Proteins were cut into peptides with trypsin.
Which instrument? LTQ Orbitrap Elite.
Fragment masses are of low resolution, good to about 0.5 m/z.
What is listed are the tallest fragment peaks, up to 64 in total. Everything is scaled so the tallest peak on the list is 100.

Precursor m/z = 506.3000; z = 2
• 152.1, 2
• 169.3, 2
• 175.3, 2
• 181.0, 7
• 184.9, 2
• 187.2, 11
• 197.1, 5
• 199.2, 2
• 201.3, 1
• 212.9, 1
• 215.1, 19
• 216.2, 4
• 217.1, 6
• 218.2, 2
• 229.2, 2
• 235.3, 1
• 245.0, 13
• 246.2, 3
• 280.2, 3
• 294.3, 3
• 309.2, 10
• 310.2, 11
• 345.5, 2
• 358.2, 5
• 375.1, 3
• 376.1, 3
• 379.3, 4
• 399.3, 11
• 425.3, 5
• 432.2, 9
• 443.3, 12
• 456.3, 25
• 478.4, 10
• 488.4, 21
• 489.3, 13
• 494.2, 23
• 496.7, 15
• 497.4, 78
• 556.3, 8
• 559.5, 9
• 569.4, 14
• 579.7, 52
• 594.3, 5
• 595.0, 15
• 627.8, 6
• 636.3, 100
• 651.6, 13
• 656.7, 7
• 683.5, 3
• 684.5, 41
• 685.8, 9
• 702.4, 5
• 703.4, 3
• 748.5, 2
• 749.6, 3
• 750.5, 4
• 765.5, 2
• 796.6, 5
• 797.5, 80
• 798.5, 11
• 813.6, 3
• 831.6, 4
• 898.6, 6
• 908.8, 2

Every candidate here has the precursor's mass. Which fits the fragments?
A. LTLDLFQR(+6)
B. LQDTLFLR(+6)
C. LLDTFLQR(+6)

Choice A, LTLDLFQR(+6). Matched b and y ion counts: 13 for A, 4 for B and 7 for C.

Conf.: 0.99
Identified fragments: 181.0 -> y1+; 187.2 -> a2+; 215.1 -> b2+; 309.2 -> y2+; 310.2 -> b3-H2O+; 399.3 -> y6++; 425.3 -> b4-H2O+; 443.3 -> b4+; 456.3 -> y3+; 497.4 -> p-H2O++; 556.3 -> b5+; 569.4 -> y4+; 684.5 -> y5+; 703.4 -> b6+; 797.5 -> y6+; 798.5 -> y6+ isotope; 813.6 -> b7-H2O+; 831.6 -> b7+; 898.6 -> y7+